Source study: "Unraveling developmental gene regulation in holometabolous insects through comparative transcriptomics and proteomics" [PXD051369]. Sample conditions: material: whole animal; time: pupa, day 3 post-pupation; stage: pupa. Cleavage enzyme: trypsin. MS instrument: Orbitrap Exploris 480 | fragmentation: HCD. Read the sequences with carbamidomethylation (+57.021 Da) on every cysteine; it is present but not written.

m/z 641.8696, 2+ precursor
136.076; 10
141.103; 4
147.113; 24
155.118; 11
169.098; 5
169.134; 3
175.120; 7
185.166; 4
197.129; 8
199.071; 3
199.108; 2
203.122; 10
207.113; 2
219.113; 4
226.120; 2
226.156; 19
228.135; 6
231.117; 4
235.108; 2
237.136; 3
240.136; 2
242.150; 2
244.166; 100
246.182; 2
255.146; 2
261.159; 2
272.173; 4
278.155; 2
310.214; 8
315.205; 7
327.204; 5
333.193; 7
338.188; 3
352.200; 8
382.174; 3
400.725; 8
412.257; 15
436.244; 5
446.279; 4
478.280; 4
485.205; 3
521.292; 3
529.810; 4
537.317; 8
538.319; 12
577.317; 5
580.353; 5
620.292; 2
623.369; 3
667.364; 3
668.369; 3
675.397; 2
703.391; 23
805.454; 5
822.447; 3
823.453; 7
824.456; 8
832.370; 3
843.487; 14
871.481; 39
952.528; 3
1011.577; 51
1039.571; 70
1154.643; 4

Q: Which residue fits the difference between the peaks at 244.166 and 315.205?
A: The distance between the peaks is 71.039, which fits the residue mass of alanine (A), 71.037.

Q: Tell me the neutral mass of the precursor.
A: 1281.725 Da; that is (m/z − 1.00728) times 2.

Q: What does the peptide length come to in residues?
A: Length: 12 residues.

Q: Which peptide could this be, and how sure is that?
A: [Gln->pyro-Glu]-QLPRPQPAPAPK [99%]

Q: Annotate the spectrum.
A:
147.113  y1
244.166  y2
315.205  y3
412.257  y4
580.353  y6
805.454  y8
529.810  y10++
478.280  b4
703.391  b6
352.200  b6++
400.725  b7++
871.481  b8
436.244  b8++
1039.571  b10
226.156  y2-H2O
521.292  y10-NH3++
207.113  b2-H2O
197.129  a2
675.397  a6
843.487  a8
1011.577  a10
141.103  PA-CO internal
169.098  PA internal
226.120  PQ internal
240.136  APA internal

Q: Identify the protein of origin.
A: ATP-citrate synthase (A0A8R2R5N8), residues 436 to 447.

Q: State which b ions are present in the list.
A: b4, b6, b7, b8 and b10.